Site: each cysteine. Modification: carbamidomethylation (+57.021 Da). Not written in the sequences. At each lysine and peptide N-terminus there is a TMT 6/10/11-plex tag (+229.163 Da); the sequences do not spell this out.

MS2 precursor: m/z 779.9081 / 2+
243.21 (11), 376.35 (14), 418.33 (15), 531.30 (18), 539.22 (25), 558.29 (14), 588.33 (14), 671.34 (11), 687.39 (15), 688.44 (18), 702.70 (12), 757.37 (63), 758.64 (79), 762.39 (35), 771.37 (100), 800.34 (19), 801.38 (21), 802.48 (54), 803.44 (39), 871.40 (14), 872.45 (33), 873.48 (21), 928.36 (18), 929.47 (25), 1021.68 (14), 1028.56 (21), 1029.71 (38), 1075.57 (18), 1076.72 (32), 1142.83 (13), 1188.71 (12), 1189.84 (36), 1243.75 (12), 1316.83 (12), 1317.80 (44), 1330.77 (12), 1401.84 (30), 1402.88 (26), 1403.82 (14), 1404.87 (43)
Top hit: GAAEIEAGFLQSH
P(correct): 95%
Other possibilities: none
Formula: C66[13C]4H108N17[15N]O22; Calculated monoisotopic mass: 1557.7990 Da; Share of listed intensity explained: 14%; Bonds covered: 8 of 12; Taxon: Paratrimastix pyriformis; Measured neutral mass: 1557.802 Da; Peptide ends: one end was not made by the enzyme; Order taken from the database: G1-E4, S12-H13
Explained peaks:
243.21 → y_2
688.44 → y_6
558.29 → b_4
671.34 → b_5
800.34 → b_6
871.40 → b_7
928.36 → b_8
1075.57 → b_9
1188.71 → b_10
1316.83 → b_11

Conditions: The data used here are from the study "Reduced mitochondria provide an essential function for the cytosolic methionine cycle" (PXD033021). This one is from Paratrimastix pyriformis. Conditions of this sample: material: cells; tmt channels: differential centrifugation subcellular fractions (LOPIT). Protease for the digest: trypsin. Recorded with CID fragmentation (instrument: Orbitrap Fusion). Low-resolution MS/MS; allow 0.5 m/z on fragment masses.